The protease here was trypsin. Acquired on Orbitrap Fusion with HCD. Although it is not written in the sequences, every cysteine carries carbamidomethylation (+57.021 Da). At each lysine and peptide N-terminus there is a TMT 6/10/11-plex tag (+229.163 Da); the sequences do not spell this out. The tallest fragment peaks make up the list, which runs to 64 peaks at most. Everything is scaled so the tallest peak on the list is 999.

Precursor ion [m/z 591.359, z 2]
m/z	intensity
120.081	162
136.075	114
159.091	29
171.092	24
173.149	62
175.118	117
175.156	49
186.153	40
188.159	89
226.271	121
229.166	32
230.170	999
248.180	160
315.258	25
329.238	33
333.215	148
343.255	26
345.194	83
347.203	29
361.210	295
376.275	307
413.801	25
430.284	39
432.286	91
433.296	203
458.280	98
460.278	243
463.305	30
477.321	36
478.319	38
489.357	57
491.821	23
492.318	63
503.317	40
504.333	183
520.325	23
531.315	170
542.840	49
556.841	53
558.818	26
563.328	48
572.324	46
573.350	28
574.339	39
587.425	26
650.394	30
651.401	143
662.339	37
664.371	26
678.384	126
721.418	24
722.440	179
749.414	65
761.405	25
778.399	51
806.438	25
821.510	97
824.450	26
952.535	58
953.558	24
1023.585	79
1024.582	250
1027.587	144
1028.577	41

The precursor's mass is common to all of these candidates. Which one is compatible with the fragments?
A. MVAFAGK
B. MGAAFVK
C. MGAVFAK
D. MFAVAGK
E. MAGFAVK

The peptide is MVAFAGK (A). Per candidate, the matched b and y ions number 12 for A, 4 for B, 4 for C, 8 for D and 4 for E.

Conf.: confident
Peaks accounted for: 230.17 = cleaved tag | 376.28 = y1 | 361.21 = b1 | 460.28 = b2 | 433.30 = y2 | 504.33 = y3 | 722.44 = y5 | 531.32 = b3 | 120.08 = imm(F) | 333.22 = a1 | 651.40 = y4 | 678.38 = b4 | 821.51 = y6 | 432.29 = a2 | 749.41 = b5 | 503.32 = a3 | 806.44 = b6